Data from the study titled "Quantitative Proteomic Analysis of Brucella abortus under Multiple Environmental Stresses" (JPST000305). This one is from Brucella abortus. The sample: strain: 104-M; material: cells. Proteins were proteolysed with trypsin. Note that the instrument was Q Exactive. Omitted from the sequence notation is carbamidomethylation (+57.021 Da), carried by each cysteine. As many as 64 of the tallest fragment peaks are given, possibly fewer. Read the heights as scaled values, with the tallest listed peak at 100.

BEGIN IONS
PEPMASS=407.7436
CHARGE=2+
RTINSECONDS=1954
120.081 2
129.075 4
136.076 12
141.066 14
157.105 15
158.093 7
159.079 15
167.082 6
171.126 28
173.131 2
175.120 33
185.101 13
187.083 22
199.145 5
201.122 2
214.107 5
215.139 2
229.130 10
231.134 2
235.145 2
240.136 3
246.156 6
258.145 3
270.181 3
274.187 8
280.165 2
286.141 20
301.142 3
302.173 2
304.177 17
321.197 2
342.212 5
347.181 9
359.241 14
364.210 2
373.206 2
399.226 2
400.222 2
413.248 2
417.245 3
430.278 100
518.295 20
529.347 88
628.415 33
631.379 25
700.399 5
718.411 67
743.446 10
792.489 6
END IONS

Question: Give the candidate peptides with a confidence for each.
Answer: ADVVALAR
Certainty: confident

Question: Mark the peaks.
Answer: 158.09 [y1-NH3]; 159.08 [a2]; 175.12 [y1]; 199.15 [VV internal]; 229.13 [y2-NH3]; 246.16 [y2]; 258.15 [a3]; 270.18 [VVA internal]; 286.14 [b3]; 342.21 [y3-NH3]; 359.24 [y3]; 399.23 [p-NH3++]; 413.25 [y4-NH3]; 430.28 [y4]; 529.35 [y5]; 628.42 [y6]; 743.45 [y7]
Likely co-fragmented peptide: PSLTLER (2+, m/z 408.24): 417.25 [y3]; 518.30 [y4]; 631.38 [y5]; 718.41 [y6]